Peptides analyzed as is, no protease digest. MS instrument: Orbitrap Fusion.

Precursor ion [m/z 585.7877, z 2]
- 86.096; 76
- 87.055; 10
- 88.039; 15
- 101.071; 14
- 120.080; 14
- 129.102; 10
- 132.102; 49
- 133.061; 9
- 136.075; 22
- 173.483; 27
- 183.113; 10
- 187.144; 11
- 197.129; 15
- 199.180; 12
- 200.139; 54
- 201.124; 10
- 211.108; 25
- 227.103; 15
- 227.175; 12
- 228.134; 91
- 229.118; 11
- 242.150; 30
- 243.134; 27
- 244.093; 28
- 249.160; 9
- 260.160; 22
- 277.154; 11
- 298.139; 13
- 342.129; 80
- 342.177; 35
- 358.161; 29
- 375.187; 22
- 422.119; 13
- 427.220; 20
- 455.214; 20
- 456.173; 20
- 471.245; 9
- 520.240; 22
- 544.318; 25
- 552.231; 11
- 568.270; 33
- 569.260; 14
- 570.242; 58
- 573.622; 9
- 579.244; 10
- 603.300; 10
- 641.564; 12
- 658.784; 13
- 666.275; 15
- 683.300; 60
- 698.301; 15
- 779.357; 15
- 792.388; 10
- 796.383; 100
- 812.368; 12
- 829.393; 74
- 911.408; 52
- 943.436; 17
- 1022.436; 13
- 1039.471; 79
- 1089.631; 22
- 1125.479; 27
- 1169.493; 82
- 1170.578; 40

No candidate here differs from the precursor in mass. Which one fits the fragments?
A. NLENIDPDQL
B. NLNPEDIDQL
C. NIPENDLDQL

B, NLNPEDIDQL. The b and y ions that match come to 8 for A, 13 for B and 11 for C.

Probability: 99%
Matched peaks: 796.383: b7; 228.134: b2; 342.129: internal PED; 1039.471: b9; 86.096: immonium L/I; 829.393: y7; 683.300: b6; 570.242: internal PEDID; 200.139: a2; 911.408: b8; 132.102: y1; 342.177: b3; 568.270: b5; 242.150: y2-H2O; 358.161: y3-NH3; 244.093: internal DQ; 243.134: y2-NH3; 211.108: b2-NH3; 260.160: y2; 375.187: y3; 455.214: internal PEDI; 456.173: internal NPED; 943.436: y8; 779.357: b7-NH3; 227.103: internal PE; 666.275: b6-NH3; 698.301: internal PEDIDQ; 88.039: immonium D; 101.071: immonium Q; 1022.436: b9-NH3; 812.368: y7-NH3; 229.118: internal DI; 87.055: a1; 603.300: y5; 201.124: internal DI-CO; 471.245: y4-NH3